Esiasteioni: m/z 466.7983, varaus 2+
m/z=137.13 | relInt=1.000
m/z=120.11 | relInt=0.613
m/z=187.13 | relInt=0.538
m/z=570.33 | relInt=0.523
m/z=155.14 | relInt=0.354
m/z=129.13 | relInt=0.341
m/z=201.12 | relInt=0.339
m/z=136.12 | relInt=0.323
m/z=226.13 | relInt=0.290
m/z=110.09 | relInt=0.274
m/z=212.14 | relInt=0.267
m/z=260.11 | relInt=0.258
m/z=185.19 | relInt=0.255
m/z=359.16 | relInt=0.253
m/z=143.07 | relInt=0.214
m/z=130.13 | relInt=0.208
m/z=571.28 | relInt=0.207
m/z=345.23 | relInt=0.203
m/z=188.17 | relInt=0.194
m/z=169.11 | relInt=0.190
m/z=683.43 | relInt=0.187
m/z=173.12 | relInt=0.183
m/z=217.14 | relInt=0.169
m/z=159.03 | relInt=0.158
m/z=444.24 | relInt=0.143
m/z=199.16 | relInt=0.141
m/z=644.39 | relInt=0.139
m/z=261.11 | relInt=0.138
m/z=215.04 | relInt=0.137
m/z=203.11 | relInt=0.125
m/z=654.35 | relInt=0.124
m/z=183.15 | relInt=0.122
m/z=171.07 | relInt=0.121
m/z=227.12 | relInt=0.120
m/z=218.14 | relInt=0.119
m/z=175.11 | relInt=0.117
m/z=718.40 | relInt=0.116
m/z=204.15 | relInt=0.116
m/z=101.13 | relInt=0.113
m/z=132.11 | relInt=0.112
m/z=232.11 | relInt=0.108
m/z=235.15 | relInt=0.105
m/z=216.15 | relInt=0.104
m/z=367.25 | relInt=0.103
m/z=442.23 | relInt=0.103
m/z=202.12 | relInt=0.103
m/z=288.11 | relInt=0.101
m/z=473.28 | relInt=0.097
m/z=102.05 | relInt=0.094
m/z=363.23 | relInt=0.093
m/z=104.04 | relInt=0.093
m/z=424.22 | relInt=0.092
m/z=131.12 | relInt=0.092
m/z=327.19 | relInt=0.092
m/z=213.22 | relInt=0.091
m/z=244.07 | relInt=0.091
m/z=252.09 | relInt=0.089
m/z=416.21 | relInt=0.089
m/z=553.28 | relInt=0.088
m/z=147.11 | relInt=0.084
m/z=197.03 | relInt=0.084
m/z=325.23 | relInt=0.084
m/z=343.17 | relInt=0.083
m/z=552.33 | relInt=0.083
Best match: K(+8.01)LLPNFGK(+8.01)
Probability correct: 99%
Mods: a heavy SILAC label on K1 and a heavy SILAC label on K8; Chemical formula: C32[13C]12H73N7[15N]4O10; Precursor mass error: -0.6 ppm; Cleavages seen: 6 of 7; Taxon: Homo sapiens; Precursor neutral mass: 931.582 Da; Stretches of unproven order: K1-L2
Explained peaks: y1 at 155.14, y2 at 212.14, y3 at 359.16, y4 at 473.28, y5 at 570.33, y6 at 683.43, b3 at 363.23, y1-H2O at 137.13, y5-NH3 at 553.28, b2-H2O at 232.11, b3-H2O at 345.23, immonium F at 120.11, y5 iso1 at 571.28

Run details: Origin (species): Homo sapiens. The experiment used Orbitrap Fusion as its mass spectrometer. Fragment masses are of low resolution, good to about 0.5 m/z.